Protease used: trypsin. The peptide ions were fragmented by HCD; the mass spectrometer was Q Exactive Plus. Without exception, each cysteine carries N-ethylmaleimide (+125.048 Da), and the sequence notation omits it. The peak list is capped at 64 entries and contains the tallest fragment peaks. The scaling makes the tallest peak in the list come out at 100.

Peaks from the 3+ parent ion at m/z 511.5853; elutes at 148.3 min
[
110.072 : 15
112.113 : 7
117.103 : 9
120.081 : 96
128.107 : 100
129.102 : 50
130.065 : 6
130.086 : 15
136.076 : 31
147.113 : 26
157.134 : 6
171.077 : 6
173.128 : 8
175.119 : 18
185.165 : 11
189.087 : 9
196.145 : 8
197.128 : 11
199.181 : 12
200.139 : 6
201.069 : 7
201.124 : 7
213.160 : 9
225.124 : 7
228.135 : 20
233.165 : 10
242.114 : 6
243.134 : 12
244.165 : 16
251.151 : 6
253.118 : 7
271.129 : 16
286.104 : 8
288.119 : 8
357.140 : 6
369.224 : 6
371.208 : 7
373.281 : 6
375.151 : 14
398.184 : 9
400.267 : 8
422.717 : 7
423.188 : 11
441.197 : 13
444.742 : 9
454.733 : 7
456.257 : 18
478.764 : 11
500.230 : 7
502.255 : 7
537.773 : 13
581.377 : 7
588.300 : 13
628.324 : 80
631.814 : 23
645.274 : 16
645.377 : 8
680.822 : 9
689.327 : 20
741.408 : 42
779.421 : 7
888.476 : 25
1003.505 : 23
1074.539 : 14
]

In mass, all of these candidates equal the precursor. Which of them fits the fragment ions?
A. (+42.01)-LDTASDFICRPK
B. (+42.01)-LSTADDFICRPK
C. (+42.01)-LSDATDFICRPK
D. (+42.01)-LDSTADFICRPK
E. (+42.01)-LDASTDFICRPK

Final answer: D, (+42.01)-LDSTADFICRPK. The b and y ion matches total 14 for A, 13 for B, 14 for C, 17 for D and 14 for E.

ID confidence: very likely, 90%
Peaks accounted for: 120.081 (immonium F); 128.107 (a1); 129.102 (y1-H2O); 130.086 (y1-NH3); 147.113 (y1); 171.077 (internal ST-H2O); 189.087 (internal ST); 243.134 (a2); 244.165 (y2); 253.118 (b2-H2O); 271.129 (b2); 288.119 (internal TAD); 371.208 (y5 2+); 375.151 (internal DSTA); 400.267 (y3); 441.197 (b4-H2O); 444.742 (y6 2+); 502.255 (y7 2+); 537.773 (y8 2+); 588.300 (y9 2+); 628.324 (y4); 631.814 (y10 2+); 645.274 (b6); 689.327 (y11 2+); 741.408 (y5); 888.476 (y6); 1003.505 (y7); 1074.539 (y8)